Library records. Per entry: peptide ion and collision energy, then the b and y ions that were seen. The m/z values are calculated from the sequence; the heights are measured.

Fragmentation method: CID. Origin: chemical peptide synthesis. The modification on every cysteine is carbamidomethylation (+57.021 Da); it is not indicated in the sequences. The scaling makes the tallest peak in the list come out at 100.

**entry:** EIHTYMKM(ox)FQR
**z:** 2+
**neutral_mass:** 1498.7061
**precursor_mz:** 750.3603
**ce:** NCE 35
No.	ProductMz	norm. int.	ion
1	243.134	1.5	b2
2	303.178	6.1	y2
3	363.192	1.7	y5^2
4	380.193	13.6	b3
5	388.176	2.0	b6^2
6	450.246	13.1	y3
7	452.223	0.5	b7^2
8	481.241	12.3	b4
9	510.244	1.6	y7^2
10	560.768	5.8	y8^2
11	597.281	41.2	y4
12	599.275	8.9	b9^2
13	629.297	100.0	y9^2
14	644.304	13.9	b5
15	663.305	11.4	b10^2
16	725.376	14.1	y5
17	775.344	4.5	b6
18	856.417	33.2	y6
19	903.439	10.6	b7
20	1019.480	51.3	y7
21	1050.475	1.6	b8
22	1120.528	37.0	y8
23	1197.543	3.9	b9
24	1257.587	6.5	y9
25	1325.602	9.8	b10

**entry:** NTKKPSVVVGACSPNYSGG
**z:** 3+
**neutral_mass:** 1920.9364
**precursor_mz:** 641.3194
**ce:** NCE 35
No.	ProductMz	norm. int.	ion
1	216.098	1.3	b2
2	220.093	5.5	y3
3	285.174	0.3	b5^2
4	344.193	0.5	b3
5	378.224	0.6	b7^2
6	383.156	2.2	y4
7	427.758	3.1	b8^2
8	472.288	0.7	b4
9	477.293	9.9	b9^2
10	497.199	0.6	y5
11	541.322	12.1	b11^2
12	594.252	8.9	y6
13	621.337	22.1	b12^2
14	656.373	2.8	b6
15	664.853	19.7	b13^2
16	681.284	7.7	y7
17	755.441	0.3	b7
18	770.401	23.0	b15^2
19	789.883	0.4	y16^2
20	841.315	6.5	y8
21	851.933	100.0	b16^2
22	853.930	2.7	y17^2
23	854.509	1.5	b8
24	895.449	43.3	b17^2
25	904.454	0.3	y18^2
26	912.352	1.2	y9
27	923.959	2.2	b18^2
28	953.578	0.8	b9
29	969.373	6.4	y10
30	1010.599	0.4	b10
31	1068.442	1.8	y11
32	1081.636	0.1	b11
33	1167.510	0.5	y12
34	1241.667	0.1	b12
35	1266.578	0.1	y13

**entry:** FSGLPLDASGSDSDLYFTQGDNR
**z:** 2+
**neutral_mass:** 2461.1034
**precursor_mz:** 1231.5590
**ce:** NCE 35
No.	ProductMz	norm. int.	ion
1	404.189	0.3	y3
2	405.213	0.5	b4
3	461.210	6.2	y4
4	502.266	0.6	b5
5	589.269	0.5	y5
6	615.350	3.3	b6
7	690.317	0.4	y6
8	730.377	0.2	b7
9	801.414	1.5	b8
10	888.446	0.3	b9
11	924.388	1.3	y17^2
12	945.468	0.8	b10
13	1000.448	1.1	y8
14	1029.456	100.0	y19^2
15	1032.500	0.3	b11
16	1085.998	5.7	y20^2
17	1114.509	27.6	y21^2
18	1147.527	2.0	b12
19	1315.591	0.4	y11
20	1349.586	1.2	b14
21	1462.670	0.5	b15
22	1574.672	0.4	y14
23	1625.733	1.7	b16
24	1661.704	0.4	y15
25	1772.801	0.5	b17
26	1847.768	16.1	y17
27	1960.852	1.4	y18

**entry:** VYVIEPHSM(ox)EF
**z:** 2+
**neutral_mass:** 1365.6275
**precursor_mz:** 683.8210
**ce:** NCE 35
No.	ProductMz	norm. int.	ion
1	263.139	62.4	b2
2	295.129	1.0	y2
3	362.207	51.8	b3
4	382.158	0.2	y6^2
5	419.727	0.2	b7^2
6	442.164	2.3	y3
7	463.243	5.5	b8^2
8	475.292	17.4	b4
9	503.221	2.9	y8^2
10	529.196	2.9	y4
11	536.760	3.2	b9^2
12	552.755	36.5	y9^2
13	601.282	54.4	b10^2
14	604.334	34.4	b5
15	634.287	11.3	y10^2
16	666.255	13.3	y5
17	701.387	0.9	b6
18	763.308	100.0	y6
19	838.446	2.9	b7
20	892.351	79.3	y7
21	925.478	1.1	b8
22	1005.435	83.4	y8
23	1072.513	5.5	b9
24	1104.503	67.4	y9
25	1201.556	2.6	b10
26	1267.566	1.4	y10

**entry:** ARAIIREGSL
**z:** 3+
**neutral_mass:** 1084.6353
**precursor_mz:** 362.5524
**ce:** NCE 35
No.	ProductMz	norm. int.	ion
1	132.102	4.3	y1
2	150.095	0.1	b3^2
3	206.637	0.3	b4^2
4	219.134	1.8	y2
5	228.146	0.2	b2
6	263.179	1.3	b5^2
7	276.155	0.5	y3
8	281.153	0.1	y5^2
9	299.183	0.3	b3
10	337.695	1.0	y6^2
11	341.230	35.3	b6^2
12	394.237	0.1	y7^2
13	405.198	5.3	y4
14	405.751	5.3	b7^2
15	412.267	2.8	b4
16	429.756	0.1	y8^2
17	434.262	4.8	b8^2
18	477.778	100.0	b9^2
19	525.351	0.2	b5
20	561.299	2.6	y5
21	674.383	0.6	y6

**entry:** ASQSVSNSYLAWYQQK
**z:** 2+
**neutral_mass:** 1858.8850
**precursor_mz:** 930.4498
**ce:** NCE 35
No.	ProductMz	norm. int.	ion
1	275.171	2.7	y2
2	287.135	0.9	b3
3	374.167	2.2	b4
4	403.230	12.5	y3
5	473.235	7.7	b5
6	550.282	1.3	y8^2
7	560.267	2.2	b6
8	566.293	91.4	y4
9	674.310	3.9	b7
10	694.336	0.2	y11^2
11	752.373	100.0	y5
12	761.342	6.8	b8
13	787.386	3.7	y13^2
14	823.410	75.5	y6
15	851.415	10.8	y14^2
16	924.406	0.1	b9
17	936.494	11.2	y7
18	1037.490	13.0	b10
19	1099.557	25.0	y8
20	1108.527	21.7	b11
21	1186.589	22.0	y9
22	1294.606	25.1	b12
23	1300.632	15.4	y10
24	1387.664	66.0	y11
25	1457.670	10.0	b13
26	1486.733	5.9	y12
27	1573.765	6.3	y13
28	1585.728	4.2	b14
29	1701.823	0.1	y14
30	1713.787	3.4	b15

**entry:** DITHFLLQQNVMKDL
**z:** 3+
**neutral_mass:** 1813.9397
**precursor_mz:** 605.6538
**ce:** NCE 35
No.	ProductMz	norm. int.	ion
1	188.116	0.2	y3^2
2	229.118	2.1	b2
3	234.116	0.1	b4^2
4	247.129	5.8	y2
5	303.170	0.3	y5^2
6	307.650	0.1	b5^2
7	330.166	0.4	b3
8	360.191	1.1	y6^2
9	364.192	0.6	b6^2
10	375.224	11.6	y3
11	420.734	4.5	b7^2
12	424.221	1.9	y7^2
13	467.225	1.7	b4
14	484.764	8.1	b8^2
15	488.250	7.6	y8^2
16	506.264	26.9	y4
17	544.792	4.9	y9^2
18	548.793	12.2	b9^2
19	605.814	0.1	b10^2
20	614.293	0.7	b5
21	655.349	43.2	b11^2
22	674.868	0.9	y11^2
23	719.376	7.2	y6
24	720.869	10.3	b12^2
25	727.377	6.5	b6
26	743.398	0.8	y12^2
27	784.916	18.8	b13^2
28	793.922	2.9	y13^2
29	840.461	8.2	b7
30	842.430	100.0	b14^2
31	847.434	4.5	y7
32	850.464	1.0	y14^2
33	968.520	4.8	b8
34	975.493	0.8	y8
35	1096.579	1.1	b9
36	1201.661	0.1	y10
37	1210.621	0.2	b10
38	1309.690	1.0	b11
39	1440.730	1.3	b12